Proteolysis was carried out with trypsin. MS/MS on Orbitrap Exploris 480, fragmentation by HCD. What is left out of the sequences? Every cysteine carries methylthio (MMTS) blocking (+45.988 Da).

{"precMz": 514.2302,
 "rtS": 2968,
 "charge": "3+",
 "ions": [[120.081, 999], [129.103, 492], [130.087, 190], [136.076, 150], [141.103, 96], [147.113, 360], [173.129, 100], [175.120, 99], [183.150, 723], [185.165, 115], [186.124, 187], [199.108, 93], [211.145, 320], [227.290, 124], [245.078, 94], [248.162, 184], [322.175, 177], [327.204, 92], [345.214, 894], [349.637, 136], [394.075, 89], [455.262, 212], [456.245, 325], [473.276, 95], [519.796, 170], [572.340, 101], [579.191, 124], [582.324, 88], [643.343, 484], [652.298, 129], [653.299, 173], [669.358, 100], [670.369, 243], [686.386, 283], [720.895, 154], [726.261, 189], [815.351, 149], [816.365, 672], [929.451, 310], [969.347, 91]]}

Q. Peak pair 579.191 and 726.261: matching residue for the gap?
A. The gap comes to 147.070. The residue that fits is phenylalanine (F), residue mass 147.068.

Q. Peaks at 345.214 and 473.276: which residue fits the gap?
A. Here the gap is 128.062, a match for glutamine (Q) with its residue mass of 128.059.

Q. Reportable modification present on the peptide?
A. The answer is no.

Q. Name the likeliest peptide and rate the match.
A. GKDECFENVQPTK
How sure: 99%

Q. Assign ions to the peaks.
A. 120.08 is imm(F), 345.21 is y3, 129.10 is y1-18, 147.11 is y1, 456.25 is y4-17, 686.39 is y6, 455.26 is y4-18, 130.09 is y1-17, 726.26 is b6, 186.12 is b2, 248.16 is y2, 579.19 is b5, 572.34 is y5, 669.36 is y6-17, 473.28 is y4, 245.08 is int. DE, 199.11 is int. PT, 327.20 is y3-18, 969.35 is b8, 394.08 is int. DEC

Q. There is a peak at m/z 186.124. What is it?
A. m/z 186.124 is labelled b2, which refers to the first 2 residues (GK), charge 1+.